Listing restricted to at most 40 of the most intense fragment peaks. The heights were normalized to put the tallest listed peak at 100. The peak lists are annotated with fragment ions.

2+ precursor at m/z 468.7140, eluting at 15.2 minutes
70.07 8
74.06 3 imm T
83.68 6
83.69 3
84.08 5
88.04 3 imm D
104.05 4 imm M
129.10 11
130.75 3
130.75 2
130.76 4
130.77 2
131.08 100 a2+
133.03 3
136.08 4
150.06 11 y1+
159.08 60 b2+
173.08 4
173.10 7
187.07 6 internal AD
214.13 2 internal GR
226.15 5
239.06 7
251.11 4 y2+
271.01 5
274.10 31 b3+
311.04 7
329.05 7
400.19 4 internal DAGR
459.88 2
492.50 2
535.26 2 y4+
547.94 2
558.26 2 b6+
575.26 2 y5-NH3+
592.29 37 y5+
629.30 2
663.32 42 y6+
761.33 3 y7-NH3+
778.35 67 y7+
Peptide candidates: {"SADAGRQTM": "near certain, 99%"}
Mods: none
Explained intensity: 79%
Bond coverage: 7 of 8
Source protein: Plakophilin-1 (PKP1, Q13835)
Position in protein: 436-444

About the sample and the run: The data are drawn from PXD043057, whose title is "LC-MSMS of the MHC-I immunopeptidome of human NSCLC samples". Sample species: Homo sapiens. Conditions of this sample: material: lung tumor tissue; clinical group: non-small cell lung carcinoma; extract: MHC class I immunoprecipitation (W6/32), eluted peptides. Protease digestion: not performed. The instrument in this experiment was orbitrap.